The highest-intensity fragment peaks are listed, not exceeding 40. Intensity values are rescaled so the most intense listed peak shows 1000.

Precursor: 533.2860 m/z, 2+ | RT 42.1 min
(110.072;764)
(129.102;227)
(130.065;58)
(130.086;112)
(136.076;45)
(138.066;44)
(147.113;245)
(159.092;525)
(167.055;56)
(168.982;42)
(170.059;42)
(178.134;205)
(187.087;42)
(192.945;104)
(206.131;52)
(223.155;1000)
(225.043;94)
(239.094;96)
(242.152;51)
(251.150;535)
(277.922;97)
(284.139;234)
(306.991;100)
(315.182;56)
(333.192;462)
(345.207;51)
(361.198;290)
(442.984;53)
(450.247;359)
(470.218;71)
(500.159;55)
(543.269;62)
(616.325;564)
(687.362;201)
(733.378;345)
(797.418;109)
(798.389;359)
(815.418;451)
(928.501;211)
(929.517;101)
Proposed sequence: HIQAPWWK 0.99
Modified residues: none
Theoretical neutral mass: 1064.5556 Da
Mass error: +1.7 ppm
Explained intensity: 82%
Protein: IQ calmodulin-binding motif-containing protein 1 (IQCB1, Q15051)
Location: 559-566
Species: Homo sapiens
Measured neutral mass: 1064.557 Da
Order not shown by the fragments: P5-W6
Interpreted peaks: 147.11: y1, 333.19: y2, 616.33: y4, 687.36: y5, 815.42: y6, 928.50: y7, 251.15: b2, 450.25: b4, 733.38: b6, 129.10: y1-H2O, 130.09: y1-NH3, 315.18: y2-H2O, 798.39: y6-NH3, 361.20: b3-H2O, 223.16: a2, 242.15: int(IQ), 284.14: int(PW), 470.22: int(PWW), 110.07: H immonium, 159.09: W immonium

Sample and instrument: Sample source (organism): Homo sapiens. For digestion, trypsin was used. Precursor fragmentation: HCD.